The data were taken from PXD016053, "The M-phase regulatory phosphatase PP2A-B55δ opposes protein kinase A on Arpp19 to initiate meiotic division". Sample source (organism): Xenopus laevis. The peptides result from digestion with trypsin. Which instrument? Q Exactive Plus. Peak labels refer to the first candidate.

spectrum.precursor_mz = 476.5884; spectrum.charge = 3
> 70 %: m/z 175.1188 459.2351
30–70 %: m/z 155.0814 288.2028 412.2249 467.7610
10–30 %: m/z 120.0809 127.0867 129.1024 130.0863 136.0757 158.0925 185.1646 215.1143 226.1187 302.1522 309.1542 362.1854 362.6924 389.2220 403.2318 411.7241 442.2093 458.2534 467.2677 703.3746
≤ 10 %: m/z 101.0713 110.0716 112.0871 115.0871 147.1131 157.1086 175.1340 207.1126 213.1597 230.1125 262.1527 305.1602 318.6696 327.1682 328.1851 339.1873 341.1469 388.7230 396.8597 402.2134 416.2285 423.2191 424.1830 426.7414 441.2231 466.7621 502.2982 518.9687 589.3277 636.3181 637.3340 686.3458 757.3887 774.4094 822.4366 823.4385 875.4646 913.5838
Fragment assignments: 175.1188 y_1+ | 288.2028 y_2+ | 403.2318 y_3+ | 502.2982 y_4+ | 589.3277 y_5+ | 703.3746 y_6+ | 774.4094 y_7+ | 875.4646 y_8+ | 213.1597 b_2+ | 328.1851 b_3+ | 157.1086 y_1-H2O+ | 158.0925 y_1-NH3+ | 686.3458 y_6-NH3+ | 757.3887 y_7-NH3+ | 185.1646 a_2+ | 309.1542 internal PQT-H2O | 327.1682 internal PQT | 341.1469 internal DPQ | 101.0713 imm Q | 112.0871 imm R-NH3
Matches: {"VIDPQTANSVDLR": 0.99}
Modifications: none
Elemental formula: C60H102N18O22
Matched intensity: 36%
Cleavages seen: 10 of 12
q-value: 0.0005
Precursor neutral mass: 1426.743 Da
Order not fixed by the main ion series: V1-I2, P4-Q5